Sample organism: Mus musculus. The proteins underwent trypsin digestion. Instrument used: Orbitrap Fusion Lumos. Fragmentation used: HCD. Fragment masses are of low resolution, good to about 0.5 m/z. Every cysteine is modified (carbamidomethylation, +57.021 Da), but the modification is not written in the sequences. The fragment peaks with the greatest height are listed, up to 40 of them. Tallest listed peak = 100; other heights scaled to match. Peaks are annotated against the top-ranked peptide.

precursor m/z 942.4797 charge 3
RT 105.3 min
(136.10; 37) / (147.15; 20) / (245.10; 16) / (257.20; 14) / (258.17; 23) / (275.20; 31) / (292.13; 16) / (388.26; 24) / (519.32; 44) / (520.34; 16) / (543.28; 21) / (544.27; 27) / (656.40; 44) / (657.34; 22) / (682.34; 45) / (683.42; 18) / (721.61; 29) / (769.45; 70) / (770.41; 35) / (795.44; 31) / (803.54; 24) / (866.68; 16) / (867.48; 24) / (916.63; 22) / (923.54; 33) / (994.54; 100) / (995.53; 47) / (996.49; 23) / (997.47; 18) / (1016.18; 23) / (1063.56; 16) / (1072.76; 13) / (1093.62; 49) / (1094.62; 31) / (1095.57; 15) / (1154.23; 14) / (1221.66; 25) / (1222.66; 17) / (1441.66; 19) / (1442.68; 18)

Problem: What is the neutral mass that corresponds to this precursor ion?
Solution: 2824.417 Da; that is (m/z − 1.00728) times 3.

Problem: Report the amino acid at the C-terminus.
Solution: K = lysine.

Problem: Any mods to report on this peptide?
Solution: No, none.

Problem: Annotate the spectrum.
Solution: 136.10 [Imm-Y]; 147.15 [y(1)]; 257.20 [y(2)-18]; 258.17 [y(2)-17]; 275.20 [y(2)]; 388.26 [y(3)]; 519.32 [y(4)]; 520.34 [y(4) iso1]; 543.28 [b(4)]; 656.40 [b(5)]; 657.34 [b(5) iso1]; 682.34 [y(5)]; 683.42 [y(5) iso1]; 721.61 [b(12)^2]; 769.45 [b(6)]; 770.41 [b(6) iso1]; 795.44 [y(6)]; 866.68 [b(14)^2 or b(7)]; 916.63 [b(15)^2]; 923.54 [y(7)]; 994.54 [y(8)]; 995.53 [y(8) iso1]; 1016.18 [b(17)^2]; 1063.56 [b(18)-18^2]; 1072.76 [b(18)^2]; 1093.62 [y(9)]; 1094.62 [y(9) iso1]; 1154.23 [b(19)^2]; 1221.66 [y(10)]; 1222.66 [y(10) iso1]; 1441.66 [b(12)]; 1442.68 [b(12) iso1]

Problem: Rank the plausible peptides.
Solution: EYHILLPMSLDEYQVAQLYMIQK
Conf.: 98%

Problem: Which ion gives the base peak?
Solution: At m/z 994.54 the ion is y(8), which denotes the last 8 residues (AQLYMIQK), charge 1+.

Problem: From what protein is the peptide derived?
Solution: Membrane-associated phosphatidylinositol transfer protein 1 (Pitpnm1, O35954), residues 5 to 27.